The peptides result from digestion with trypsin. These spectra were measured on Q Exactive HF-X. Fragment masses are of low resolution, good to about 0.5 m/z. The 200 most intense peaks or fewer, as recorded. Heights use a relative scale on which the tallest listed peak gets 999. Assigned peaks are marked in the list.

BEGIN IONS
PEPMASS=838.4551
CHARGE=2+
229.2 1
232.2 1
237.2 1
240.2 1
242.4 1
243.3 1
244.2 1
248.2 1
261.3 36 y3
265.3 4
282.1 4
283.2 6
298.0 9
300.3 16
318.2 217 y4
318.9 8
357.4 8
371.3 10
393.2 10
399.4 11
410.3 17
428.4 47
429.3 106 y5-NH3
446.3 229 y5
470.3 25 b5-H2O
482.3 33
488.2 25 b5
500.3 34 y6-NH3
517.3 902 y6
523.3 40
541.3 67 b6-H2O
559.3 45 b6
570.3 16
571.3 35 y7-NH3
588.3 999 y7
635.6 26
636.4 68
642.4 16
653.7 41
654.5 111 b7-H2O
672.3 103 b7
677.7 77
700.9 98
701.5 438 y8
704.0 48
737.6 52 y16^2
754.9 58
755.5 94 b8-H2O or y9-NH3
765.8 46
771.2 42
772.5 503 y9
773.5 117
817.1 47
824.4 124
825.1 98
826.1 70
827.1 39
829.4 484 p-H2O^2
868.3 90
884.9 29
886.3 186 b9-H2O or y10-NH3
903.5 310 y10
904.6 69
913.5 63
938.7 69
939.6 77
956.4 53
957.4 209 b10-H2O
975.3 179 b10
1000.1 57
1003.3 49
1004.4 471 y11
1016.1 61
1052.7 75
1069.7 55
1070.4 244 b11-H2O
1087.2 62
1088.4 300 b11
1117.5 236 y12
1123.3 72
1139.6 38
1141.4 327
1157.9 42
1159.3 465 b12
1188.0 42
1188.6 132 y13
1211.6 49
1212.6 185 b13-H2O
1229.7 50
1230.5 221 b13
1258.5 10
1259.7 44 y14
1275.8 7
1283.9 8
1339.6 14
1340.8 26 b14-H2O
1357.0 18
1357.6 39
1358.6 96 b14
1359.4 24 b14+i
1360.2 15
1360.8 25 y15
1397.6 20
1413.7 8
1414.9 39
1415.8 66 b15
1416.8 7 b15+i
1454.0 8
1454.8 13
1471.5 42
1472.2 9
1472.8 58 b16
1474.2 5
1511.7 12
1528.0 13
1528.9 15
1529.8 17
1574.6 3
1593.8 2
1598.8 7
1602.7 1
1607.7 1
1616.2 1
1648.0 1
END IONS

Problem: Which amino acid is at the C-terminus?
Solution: Lysine, i.e. K.

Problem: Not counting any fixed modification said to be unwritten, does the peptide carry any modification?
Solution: No, none to report.

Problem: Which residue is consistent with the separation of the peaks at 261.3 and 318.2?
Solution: The gap comes to 56.9. The residue that fits is glycine (G), residue mass 57.0.

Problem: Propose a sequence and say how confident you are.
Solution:
  TTLTAAITMALAAQGGGK, probability 99%